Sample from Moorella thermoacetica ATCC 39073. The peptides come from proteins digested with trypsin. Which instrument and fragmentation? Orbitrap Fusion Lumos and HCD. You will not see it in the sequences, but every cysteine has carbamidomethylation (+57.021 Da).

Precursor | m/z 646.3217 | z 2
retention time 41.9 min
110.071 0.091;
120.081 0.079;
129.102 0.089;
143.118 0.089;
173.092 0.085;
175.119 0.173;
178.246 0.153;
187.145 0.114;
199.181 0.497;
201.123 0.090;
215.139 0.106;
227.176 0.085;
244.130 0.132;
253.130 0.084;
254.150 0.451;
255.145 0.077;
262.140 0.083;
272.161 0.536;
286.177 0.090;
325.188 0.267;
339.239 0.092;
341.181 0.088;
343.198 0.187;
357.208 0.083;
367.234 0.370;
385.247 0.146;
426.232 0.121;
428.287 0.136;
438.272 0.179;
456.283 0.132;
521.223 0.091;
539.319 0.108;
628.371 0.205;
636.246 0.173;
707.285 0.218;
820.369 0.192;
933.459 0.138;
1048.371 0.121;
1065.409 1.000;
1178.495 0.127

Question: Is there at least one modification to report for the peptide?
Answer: No, none to report.

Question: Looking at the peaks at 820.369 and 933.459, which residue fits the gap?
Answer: The spacing of 113.090 matches leucine or isoleucine (L/I), whose residue mass is 113.084.

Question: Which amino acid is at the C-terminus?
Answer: The residue is lysine (K).

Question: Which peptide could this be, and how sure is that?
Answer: TGSILLADGSDDK
Estimated probability: 0.95
Next best: none in contention

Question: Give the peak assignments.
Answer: y7+ 707.285; y8+ 820.369; y6+ 636.246; y9+ 933.459; y2-H2O+ 244.130; y5+ 521.223; y1-H2O+ 129.102; b4-H2O+ 341.181; y2+ 262.140